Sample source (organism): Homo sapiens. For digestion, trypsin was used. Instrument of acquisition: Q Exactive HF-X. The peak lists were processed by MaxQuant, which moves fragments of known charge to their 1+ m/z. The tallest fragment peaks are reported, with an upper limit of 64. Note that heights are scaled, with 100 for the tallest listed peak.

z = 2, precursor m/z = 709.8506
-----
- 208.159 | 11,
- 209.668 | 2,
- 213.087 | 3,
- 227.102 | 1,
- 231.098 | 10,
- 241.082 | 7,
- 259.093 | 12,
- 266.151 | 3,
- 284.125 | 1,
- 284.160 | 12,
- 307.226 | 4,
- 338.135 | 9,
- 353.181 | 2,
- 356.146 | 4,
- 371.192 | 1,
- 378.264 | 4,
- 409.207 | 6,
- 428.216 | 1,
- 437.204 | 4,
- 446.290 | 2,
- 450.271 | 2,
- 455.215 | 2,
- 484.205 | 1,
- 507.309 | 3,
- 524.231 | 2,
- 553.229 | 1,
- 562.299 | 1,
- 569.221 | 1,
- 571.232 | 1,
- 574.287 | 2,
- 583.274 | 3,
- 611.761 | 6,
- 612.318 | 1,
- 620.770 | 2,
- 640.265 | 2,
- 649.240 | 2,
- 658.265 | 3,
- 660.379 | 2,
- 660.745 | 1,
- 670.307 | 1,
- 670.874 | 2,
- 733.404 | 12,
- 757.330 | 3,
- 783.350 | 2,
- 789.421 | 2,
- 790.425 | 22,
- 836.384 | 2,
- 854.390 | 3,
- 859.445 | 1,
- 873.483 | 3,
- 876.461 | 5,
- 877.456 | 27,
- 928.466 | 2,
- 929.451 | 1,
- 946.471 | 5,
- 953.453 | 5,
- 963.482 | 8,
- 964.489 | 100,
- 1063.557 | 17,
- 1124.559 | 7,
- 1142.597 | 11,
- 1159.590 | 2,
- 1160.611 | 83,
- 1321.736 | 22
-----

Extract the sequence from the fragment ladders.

From precursor m/z 709.8506 and charge 2+, the neutral mass comes to 1417.687 Da.

y ions: C-terminus first, starting mass water plus a proton (19.018):
y? 208.159: +189.141 = an unresolved gap
y? 307.226: +99.067 = V
y? 378.264: +71.038 = A
y? 507.309: +129.045 = E
y? 733.404: +226.095 = a gap consistent with E + P
y? 790.425: +57.021 = G
y? 877.456: +87.031 = S
y? 964.489: +87.033 = S
y? 1063.557: +99.068 = V
y? 1160.611: +97.054 = P
The last y ion falls 258.08 short of MH+, which corresponds to perhaps E + E

b ions in order from the N-terminus, measured from a proton (1.007):
b2 259.093: +258.086 = perhaps E + E
b3 356.146: +97.053 = P
b4 455.215: +99.069 = V
b? 783.350: +328.135 = an unresolved gap

b 783.350 plus y 733.404 differs from the neutral mass plus two protons by 97.05 = P
b 783.350 plus y 507.309 differs from the neutral mass plus two protons by 129.04 = E

Combined: [258.086]PVSSGPEEAV[189.141]. These steps give only the mass of each gap.

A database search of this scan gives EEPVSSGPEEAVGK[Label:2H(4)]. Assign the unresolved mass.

EE accounts for the 258.086 gap (calc. 258.085).
GK[Label:2H(4)] accounts for the 189.141 gap (calc. 189.142).
Whole peptide: calculated 1417.687 Da, measured 1417.687.

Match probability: 0.99
Peak labels:
208.159 y2
307.226 y3
378.264 y4
507.309 y5
733.404 y7
790.425 y8
877.456 y9
964.489 y10
1063.557 y11
1160.611 y12
259.093 b2
356.146 b3
455.215 b4
783.350 b8
859.445 y9-18
946.471 y10-18
1142.597 y12-18
241.082 b2-18
338.135 b3-18
437.204 b4-18
524.231 b5-18
231.098 a2
227.102 int(EP)
266.151 int(PVS-18)
284.125 int(GPE)
284.160 int(PVS)
371.192 int(PVSS)
428.216 int(PVSSG)
583.274 int(PEEAVG)